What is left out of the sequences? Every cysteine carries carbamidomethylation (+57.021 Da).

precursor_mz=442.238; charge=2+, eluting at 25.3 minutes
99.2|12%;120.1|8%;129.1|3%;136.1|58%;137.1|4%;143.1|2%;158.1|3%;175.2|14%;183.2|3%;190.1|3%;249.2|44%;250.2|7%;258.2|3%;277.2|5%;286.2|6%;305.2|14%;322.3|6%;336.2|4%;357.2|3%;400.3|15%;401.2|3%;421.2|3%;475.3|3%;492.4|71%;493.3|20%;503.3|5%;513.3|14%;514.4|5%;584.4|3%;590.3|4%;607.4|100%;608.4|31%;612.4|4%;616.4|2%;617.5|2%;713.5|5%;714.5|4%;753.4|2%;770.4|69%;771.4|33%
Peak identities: 175.2 (y(1) +R), 322.3 (y(2) +F), 492.4 (y(4) +GI), 607.4 (y(5) +D), 770.4 (y(6) +Y), 277.2 (b(2) +IY), 158.1 (y(1)-NH3), 305.2 (y(2)-NH3), 475.3 (y(4)-NH3), 590.3 (y(5)-NH3), 753.4 (y(6)-NH3), 249.2 (a(2)), 421.2 (a(4)), 120.1 (immonium F), 136.1 (immonium Y), 493.3 (y(4) 13C), 608.4 (y(5) 13C), 771.4 (y(6) 13C)
Plausible peptides:
1. IYDGIFR (prob. 99%)
Share of listed intensity explained: 82%; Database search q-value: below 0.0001; Source protein: succinate dehydrogenase (Nmar_0258, A9A326); Species: Nitrosopumilus maritimus

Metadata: Sample source (organism): Nitrosopumilus maritimus SCM1. Protein digestion was performed with trypsin. Data acquired on Orbitrap Fusion. Fragments were measured at unit resolution, so match them within 0.5 m/z.